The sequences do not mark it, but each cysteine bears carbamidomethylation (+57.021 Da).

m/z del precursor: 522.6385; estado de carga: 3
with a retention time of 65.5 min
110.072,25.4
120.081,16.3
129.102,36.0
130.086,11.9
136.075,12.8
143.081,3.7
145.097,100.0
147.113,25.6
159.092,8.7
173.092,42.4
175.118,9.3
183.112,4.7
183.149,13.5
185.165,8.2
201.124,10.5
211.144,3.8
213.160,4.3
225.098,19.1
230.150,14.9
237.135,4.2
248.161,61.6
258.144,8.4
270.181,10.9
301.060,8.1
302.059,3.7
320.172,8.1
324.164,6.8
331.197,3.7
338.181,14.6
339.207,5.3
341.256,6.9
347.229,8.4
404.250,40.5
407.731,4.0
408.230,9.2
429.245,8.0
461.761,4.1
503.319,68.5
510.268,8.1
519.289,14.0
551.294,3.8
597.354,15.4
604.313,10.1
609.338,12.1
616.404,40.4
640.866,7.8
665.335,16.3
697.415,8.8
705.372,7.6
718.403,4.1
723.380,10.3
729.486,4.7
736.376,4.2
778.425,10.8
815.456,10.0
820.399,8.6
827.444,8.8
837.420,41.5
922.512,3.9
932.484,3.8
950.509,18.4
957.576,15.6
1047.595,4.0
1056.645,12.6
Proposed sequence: TALSHVNNLIVGVTK
Confidence: 99%
Calculated monoisotopic mass: 1564.8937 Da | Precursor error: -0.0 ppm | Cleavages seen: 13 of 14 | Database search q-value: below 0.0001 | From protein: Large ribosomal subunit protein uL6 alpha-beta domain-containing protein (LOC101251592, A0A3Q7GZX3) | Residues: 75-89 | Taxon: Solanum lycopersicum
Fragment matches: {"y1": 147.113, "y2": 248.161, "y3": 347.229, "y4": 404.250, "y5": 503.319, "y6": 616.404, "y7": 729.486, "y9": 957.576, "y10": 1056.645, "y11^2": 597.354, "y12^2": 640.866, "y13^2": 697.415, "b2": 173.092, "b5": 510.268, "b6": 609.338, "b7": 723.380, "b8": 837.420, "b9": 950.509, "y1-H2O": 129.102, "y1-NH3": 130.086, "y2-H2O": 230.150, "b7-H2O": 705.372, "b8-NH3": 820.399, "a2": 145.097, "a9": 922.512, "internal LS-H2O": 183.112, "internal IV-CO": 185.165, "internal LS": 201.124, "internal IV": 213.160, "internal SH": 225.098, "internal HV": 237.135, "internal GVT": 258.144, "internal IVG": 270.181, "internal LSH-H2O": 320.172, "internal SHV": 324.164, "internal LSH": 338.181, "imm. H": 110.072}

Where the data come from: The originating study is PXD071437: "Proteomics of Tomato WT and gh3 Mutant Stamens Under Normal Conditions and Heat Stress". The sample originates from Solanum lycopersicum. Conditions of this sample: strain: Micro-Tom; material: stamens from 10 mm floral buds. Protease used: trypsin. Data were collected on Q Exactive.